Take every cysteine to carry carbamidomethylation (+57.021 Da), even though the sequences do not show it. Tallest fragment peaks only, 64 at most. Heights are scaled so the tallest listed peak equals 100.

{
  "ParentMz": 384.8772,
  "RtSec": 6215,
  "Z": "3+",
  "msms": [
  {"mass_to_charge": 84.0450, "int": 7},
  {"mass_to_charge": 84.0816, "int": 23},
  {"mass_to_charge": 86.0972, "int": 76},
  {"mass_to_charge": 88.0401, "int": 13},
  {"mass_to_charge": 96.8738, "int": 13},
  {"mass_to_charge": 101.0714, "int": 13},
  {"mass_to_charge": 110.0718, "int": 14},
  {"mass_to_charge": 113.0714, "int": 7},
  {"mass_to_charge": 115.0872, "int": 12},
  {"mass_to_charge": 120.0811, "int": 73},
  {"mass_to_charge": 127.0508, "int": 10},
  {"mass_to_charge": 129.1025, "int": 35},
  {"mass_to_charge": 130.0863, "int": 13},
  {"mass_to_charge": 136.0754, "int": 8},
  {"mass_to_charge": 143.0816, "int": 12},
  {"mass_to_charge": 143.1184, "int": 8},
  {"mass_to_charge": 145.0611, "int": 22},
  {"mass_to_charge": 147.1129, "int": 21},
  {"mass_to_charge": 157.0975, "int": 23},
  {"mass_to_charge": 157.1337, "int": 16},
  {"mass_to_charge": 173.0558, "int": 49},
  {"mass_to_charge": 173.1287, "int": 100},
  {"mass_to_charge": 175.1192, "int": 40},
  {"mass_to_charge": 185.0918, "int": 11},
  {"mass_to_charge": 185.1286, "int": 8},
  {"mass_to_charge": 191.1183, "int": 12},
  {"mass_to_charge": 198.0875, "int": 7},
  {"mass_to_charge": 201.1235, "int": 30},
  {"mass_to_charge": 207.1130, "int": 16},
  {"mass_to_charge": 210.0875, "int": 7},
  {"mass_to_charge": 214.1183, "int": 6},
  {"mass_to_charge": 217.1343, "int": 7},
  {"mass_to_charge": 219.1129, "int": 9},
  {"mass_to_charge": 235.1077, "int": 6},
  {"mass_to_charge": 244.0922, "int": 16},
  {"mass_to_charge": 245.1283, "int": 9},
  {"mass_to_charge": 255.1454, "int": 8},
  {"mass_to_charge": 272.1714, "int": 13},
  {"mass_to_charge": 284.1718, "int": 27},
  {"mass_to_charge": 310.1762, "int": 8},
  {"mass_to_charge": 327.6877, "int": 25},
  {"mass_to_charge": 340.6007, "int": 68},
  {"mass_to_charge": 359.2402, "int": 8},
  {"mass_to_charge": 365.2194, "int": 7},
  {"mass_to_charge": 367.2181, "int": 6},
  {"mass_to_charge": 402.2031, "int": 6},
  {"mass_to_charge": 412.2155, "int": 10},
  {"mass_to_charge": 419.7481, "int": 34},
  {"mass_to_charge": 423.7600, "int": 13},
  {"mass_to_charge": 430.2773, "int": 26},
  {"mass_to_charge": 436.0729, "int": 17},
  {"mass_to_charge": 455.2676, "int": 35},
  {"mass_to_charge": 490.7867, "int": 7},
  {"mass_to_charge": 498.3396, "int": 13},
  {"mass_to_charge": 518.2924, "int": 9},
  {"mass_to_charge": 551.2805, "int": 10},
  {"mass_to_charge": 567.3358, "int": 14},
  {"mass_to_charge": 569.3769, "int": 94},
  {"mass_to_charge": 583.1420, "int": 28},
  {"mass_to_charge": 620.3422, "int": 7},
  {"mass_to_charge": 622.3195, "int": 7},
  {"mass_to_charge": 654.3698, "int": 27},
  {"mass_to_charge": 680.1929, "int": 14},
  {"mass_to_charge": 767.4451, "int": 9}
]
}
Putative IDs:
1) DGAAALSHALAR, 0.99
Mods: none | Chemical formula: C48H81N17O16 | Mass error: +4.4 ppm | Cleavages seen: 9 of 11 | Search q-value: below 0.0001 | Neutral mass: 1151.610 Da | Order taken from the database: D1-G2, L10-A11
Peak assignments:
86.0972 → immonium L/I
88.0401 → a1
110.0718 → immonium H
145.0611 → a2
173.0558 → b2
175.1192 → y1
214.1183 → int(AAA)
244.0922 → b3
284.1718 → y5++
327.6877 → y6++
359.2402 → y3
419.7481 → y8++
430.2773 → y4
455.2676 → y9++
490.7867 → y10++
567.3358 → y5
654.3698 → y6
767.4451 → y7

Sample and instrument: Sample details: organism: Synechococcus; treatment: cyanophage infection. Proteins were subjected to digestion with trypsin. Acquisition: HCD on Q Exactive.